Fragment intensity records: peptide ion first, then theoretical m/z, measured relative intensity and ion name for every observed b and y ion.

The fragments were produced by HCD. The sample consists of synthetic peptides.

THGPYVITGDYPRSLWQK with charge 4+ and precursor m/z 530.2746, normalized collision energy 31
675.844 / 100 <y11++>
655.320 / 65 <b6+>
625.320 / 45 <y10++>
556.251 / 33 <b5+>
732.386 / 26 <y12++>
539.296 / 22 <y8++>
239.114 / 13 <b2+>
147.113 / 11 <y1+>
627.328 / 10 <y16+++>
768.404 / 10 <b7+>
596.809 / 7 <y9++>
914.521 / 7 <y7+>
296.135 / 6 <b3+>
1204.563 / 6 <b11+>
275.171 / 5 <y2+>
435.229 / 4 <b8++>
457.764 / 4 <y7++>
461.251 / 4 <y3+>
328.164 / 3 <b6++>
1249.632 / 3 <y10+>
450.898 / 2 <y11+++>
602.785 / 2 <b11++>
661.367 / 1 <y5+>
781.920 / 1 <y13++>
1350.680 / 1 <y11+>

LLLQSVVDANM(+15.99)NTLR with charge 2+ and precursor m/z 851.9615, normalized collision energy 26
1049.504 / 100 <y9+>
950.436 / 68 <y8+>
1235.605 / 60 <y11+>
227.175 / 48 <b2+>
1148.573 / 28 <y10+>
835.409 / 25 <y7+>
764.372 / 20 <y6+>
1363.663 / 17 <y12+>
738.877 / 16 <y13++>
340.259 / 15 <b3+>
468.318 / 13 <b4+>
682.335 / 13 <y12++>
654.419 / 11 <b6+>
555.350 / 9 <b5+>
175.119 / 6 <y1+>
503.294 / 6 <y4+>
650.329 / 6 <y5+>
1476.748 / 6 <y13+>
753.487 / 5 <b7+>
288.203 / 4 <y2+>
389.251 / 4 <y3+>
868.514 / 3 <b8+>
618.306 / 2 <y11++>
525.256 / 1 <y9++>
795.419 / 1 <y14++>
939.551 / 1 <b9+>

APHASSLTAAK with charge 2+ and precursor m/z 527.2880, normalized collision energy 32
443.243 / 100 <y9++>
748.420 / 27 <y8+>
491.769 / 21 <y10++>
677.383 / 16 <y7+>
147.113 / 14 <y1+>
885.479 / 13 <y9+>
306.156 / 7 <b3+>
169.097 / 6 <b2+>
218.150 / 6 <y2+>
377.193 / 3 <b4+>
289.187 / 2 <y3+>
390.235 / 2 <y4+>
590.351 / 2 <y6+>
836.426 / 2 <b9+>
765.389 / 1 <b8+>

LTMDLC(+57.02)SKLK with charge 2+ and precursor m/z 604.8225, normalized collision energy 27
548.280 / 100 <y9++>
994.506 / 96 <y8+>
497.757 / 71 <y8++>
215.139 / 59 <b2+>
147.113 / 53 <y1+>
863.466 / 47 <y7+>
260.197 / 21 <y2+>
1062.532 / 21 <b9+>
748.439 / 20 <y6+>
635.354 / 18 <y5+>
1095.554 / 18 <y9+>
461.206 / 13 <b4+>
574.291 / 10 <b5+>
475.324 / 6 <y4+>
949.448 / 6 <b8+>

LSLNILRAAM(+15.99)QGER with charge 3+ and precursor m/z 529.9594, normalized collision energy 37
737.893 / 100 <y13++>
637.835 / 77 <y11++>
694.377 / 61 <y12++>
201.123 / 58 <b2+>
175.119 / 48 <y1+>
524.272 / 42 <y9++>
580.814 / 35 <y10++>
489.242 / 16 <y4+>
361.183 / 13 <y3+>
467.730 / 13 <y8++>
428.250 / 10 <b4+>
778.351 / 10 <y7+>
707.314 / 6 <y6+>
636.277 / 3 <y5+>

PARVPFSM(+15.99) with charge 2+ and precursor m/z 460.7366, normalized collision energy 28
166.053 / 100 <y1+>
253.085 / 86 <y2+>
668.388 / 38 <b6+>
424.267 / 37 <b4+>
497.206 / 20 <y4+>
755.420 / 19 <b7+>
325.198 / 18 <b3+>
378.214 / 8 <b7++>
169.097 / 6 <b2+>
400.154 / 6 <y3+>
334.698 / 5 <b6++>
521.319 / 5 <b5+>
261.163 / 4 <b5++>
752.376 / 4 <y6+>
823.413 / 4 <y7+>
596.275 / 3 <y5+>

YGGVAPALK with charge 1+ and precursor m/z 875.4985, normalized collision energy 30
428.287 / 100 <y4+>
499.324 / 24 <y5+>
260.197 / 11 <y2+>
729.393 / 8 <b8+>
448.219 / 7 <b5+>
616.309 / 7 <b7+>
278.114 / 6 <b3+>
147.113 / 5 <y1+>
655.414 / 5 <y7+>
377.182 / 4 <b4+>
545.272 / 4 <b6+>